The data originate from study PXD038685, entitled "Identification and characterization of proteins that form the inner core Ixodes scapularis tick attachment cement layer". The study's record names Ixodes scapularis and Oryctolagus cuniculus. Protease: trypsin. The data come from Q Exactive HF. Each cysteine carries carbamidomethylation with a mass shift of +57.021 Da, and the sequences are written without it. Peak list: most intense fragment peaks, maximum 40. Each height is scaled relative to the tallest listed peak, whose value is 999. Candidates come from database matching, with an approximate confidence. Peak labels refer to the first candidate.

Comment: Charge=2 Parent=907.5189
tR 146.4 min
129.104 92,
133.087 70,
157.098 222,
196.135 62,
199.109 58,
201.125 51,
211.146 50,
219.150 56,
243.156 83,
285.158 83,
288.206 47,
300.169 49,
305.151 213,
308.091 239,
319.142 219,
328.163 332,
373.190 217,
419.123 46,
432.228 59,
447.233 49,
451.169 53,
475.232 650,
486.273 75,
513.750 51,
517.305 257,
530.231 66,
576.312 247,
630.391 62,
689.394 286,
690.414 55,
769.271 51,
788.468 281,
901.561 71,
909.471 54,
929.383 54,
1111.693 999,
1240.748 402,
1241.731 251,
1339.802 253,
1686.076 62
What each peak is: y10 = 1111.693, b4 = 475.232, y11 = 1240.748, b3 = 328.163, y6 = 689.394, y7 = 788.468, y12 = 1339.802, y5 = 576.312, b1 = 157.098, internal GNF = 319.142, a1 = 129.104, y8 = 901.561, internal IS = 201.125, internal PI = 211.146, a3 = 300.169, y2 = 288.206
Plausible peptides:
- [Carbamyl]-IGNFVEPIIVISNSLR | 90%
Modifications: carbamylation on the N-terminus
Elemental formula: C82H136N22O24
Error: +7.4 ppm
Explained intensity: 65%
Backbone bonds with an ion: 10 of 15
From protein: Secreted protein, putative (8041209, B7QH79)
Residues: 222-237
Species: Ixodes scapularis
Observed mass: 1813.023 Da
Order taken from the database: G2-N3, P7-I8, S12-S14, L15-R16